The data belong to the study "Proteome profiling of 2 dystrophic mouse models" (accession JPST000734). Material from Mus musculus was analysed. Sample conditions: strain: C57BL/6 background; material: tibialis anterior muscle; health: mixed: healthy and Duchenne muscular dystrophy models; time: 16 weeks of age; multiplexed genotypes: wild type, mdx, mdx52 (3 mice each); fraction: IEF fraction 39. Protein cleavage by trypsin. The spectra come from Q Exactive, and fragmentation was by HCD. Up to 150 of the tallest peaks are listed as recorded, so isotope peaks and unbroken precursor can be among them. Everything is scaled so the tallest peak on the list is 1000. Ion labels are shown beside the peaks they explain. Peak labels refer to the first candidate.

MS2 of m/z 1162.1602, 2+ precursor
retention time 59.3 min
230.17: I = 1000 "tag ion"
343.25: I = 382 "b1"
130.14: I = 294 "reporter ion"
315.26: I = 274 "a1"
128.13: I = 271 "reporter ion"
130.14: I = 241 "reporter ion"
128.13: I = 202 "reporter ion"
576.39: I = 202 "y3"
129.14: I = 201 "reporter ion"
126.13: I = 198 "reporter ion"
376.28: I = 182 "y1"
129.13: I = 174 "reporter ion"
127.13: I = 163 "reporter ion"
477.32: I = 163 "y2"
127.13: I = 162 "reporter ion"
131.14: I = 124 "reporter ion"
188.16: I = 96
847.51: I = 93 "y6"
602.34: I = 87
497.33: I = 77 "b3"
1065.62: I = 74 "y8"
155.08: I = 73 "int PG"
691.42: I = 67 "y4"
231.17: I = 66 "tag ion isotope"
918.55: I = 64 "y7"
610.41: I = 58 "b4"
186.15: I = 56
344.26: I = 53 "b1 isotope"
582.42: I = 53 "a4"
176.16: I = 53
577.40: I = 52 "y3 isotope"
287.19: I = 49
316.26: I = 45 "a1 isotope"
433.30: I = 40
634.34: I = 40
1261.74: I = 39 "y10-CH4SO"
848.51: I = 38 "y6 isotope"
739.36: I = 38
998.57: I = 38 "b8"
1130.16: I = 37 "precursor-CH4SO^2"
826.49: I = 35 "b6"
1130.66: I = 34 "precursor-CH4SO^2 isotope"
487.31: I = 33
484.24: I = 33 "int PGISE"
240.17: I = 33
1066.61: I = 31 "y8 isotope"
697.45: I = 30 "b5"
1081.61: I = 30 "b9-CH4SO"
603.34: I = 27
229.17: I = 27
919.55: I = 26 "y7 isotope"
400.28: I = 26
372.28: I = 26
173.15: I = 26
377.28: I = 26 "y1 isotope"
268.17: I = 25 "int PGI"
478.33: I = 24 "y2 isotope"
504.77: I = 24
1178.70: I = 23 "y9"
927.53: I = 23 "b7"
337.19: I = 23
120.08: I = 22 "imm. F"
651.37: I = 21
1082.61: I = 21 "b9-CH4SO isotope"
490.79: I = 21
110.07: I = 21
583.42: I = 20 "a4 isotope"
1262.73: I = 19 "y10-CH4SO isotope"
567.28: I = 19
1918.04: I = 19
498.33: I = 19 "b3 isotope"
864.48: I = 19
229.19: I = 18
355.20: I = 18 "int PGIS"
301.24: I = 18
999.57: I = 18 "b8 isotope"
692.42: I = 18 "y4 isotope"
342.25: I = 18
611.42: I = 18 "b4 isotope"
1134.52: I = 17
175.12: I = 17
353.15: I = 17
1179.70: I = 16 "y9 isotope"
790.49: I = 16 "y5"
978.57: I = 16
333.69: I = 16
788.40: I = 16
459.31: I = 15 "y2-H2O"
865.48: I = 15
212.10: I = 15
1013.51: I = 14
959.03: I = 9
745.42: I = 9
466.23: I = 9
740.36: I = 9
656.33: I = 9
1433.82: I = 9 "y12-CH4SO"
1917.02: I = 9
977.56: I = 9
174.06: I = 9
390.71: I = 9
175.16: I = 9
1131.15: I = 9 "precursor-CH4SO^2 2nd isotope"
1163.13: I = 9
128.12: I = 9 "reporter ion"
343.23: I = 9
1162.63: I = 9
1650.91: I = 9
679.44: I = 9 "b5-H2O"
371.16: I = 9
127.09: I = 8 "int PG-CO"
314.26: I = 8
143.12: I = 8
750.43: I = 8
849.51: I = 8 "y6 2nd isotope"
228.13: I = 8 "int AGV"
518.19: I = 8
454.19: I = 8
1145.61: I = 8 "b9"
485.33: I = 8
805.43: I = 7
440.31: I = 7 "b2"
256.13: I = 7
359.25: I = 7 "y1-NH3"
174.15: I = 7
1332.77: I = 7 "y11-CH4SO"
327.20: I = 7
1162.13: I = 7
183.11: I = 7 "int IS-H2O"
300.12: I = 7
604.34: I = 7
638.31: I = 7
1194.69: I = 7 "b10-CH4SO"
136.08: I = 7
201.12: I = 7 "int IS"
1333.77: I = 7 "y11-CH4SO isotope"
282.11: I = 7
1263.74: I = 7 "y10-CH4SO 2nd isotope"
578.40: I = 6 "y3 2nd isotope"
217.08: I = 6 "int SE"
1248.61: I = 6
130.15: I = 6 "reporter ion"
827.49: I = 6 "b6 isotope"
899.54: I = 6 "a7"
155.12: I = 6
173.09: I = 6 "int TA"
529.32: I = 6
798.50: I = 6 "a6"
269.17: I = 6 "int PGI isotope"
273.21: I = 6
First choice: [+229.1629]-LPGISETAM[+15.9949]IFAGVDVTK[+229.1629]
P(correct): 99%
Lower-ranked matches: none close
Modified residues: a TMT 6/10/11-plex tag on the N-terminus, oxidation on M9 and a TMT 6/10/11-plex tag on K18
Chemical formula: C99[13C]8H177N21[15N]2O31S
Share of listed intensity explained: 82%
Cleavages seen: 17 of 17
Protein: Succinate dehydrogenase [ubiquinone] flavoprotein subunit, mitochondrial (Sdha, Q8K2B3)
Protein positions: 380-397
Species: Mus musculus
Precursor neutral mass: 2322.306 Da
Residues whose order the peaks leave open: none